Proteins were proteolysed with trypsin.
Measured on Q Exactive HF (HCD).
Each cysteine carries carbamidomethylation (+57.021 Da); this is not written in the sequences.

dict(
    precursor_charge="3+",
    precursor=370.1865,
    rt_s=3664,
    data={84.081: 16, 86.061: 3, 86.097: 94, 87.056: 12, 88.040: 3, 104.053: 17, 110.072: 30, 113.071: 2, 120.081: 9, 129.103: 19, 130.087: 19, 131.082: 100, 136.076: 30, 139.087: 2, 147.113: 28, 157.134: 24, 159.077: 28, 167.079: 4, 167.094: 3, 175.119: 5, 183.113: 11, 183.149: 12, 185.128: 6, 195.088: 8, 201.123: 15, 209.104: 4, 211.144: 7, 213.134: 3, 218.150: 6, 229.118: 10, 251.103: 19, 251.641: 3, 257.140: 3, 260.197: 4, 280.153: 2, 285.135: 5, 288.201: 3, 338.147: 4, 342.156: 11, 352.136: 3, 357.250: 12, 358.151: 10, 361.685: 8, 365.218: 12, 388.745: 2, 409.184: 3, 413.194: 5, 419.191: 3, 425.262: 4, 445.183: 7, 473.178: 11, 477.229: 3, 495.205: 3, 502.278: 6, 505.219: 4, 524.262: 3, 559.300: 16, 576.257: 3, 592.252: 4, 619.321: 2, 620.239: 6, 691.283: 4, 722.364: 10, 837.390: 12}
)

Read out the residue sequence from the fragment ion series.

Precursor at m/z 370.1865 and 3+, hence neutral mass 1107.538 Da.

The y series goes from the C-terminus, and its starting value is water plus a proton (19.018):
y1 147.113: +128.095 = K
y2 218.150: +71.037 = A
y3 365.218: +147.068 = F
y4 502.278: +137.060 = H
y5 559.300: +57.022 = G
y6 722.364: +163.064 = Y
y7 837.390: +115.026 = D
Difference between MH+ and the last y ion: 271.15 = residues left unassigned

The steps fix <271.15>DYGHFAK, where a mass stands for residues that they leave open.

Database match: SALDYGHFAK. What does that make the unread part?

SAL weighs 271.153, for the gap of 271.15.
Calculated mass 1107.535 Da; observed 1107.538 Da.

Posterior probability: 99%
Fragment assignments: 147.113 -> y1, 218.150 -> y2, 365.218 -> y3, 183.113 -> y3++, 502.278 -> y4, 251.641 -> y4++, 559.300 -> y5, 280.153 -> y5++, 722.364 -> y6, 361.685 -> y6++, 837.390 -> y7, 159.077 -> b2, 129.103 -> y1-H2O, 130.087 -> y1-NH3, 201.123 -> y2-NH3, 131.082 -> a2, 157.134 -> int AL-CO, 167.094 -> int GH-CO, 185.128 -> int AL, 195.088 -> int GH, 229.118 -> int LD, 257.140 -> int HF-CO, 285.135 -> int HF, 342.156 -> int GHF, 358.151 -> int YGH, 413.194 -> int GHFA, 473.178 -> int DYGH, 505.219 -> int YGHF, 84.081 -> Imm-K-NH3, 86.097 -> Imm-L/I, 88.040 -> Imm-D, 110.072 -> Imm-H, 120.081 -> Imm-F, 136.076 -> Imm-Y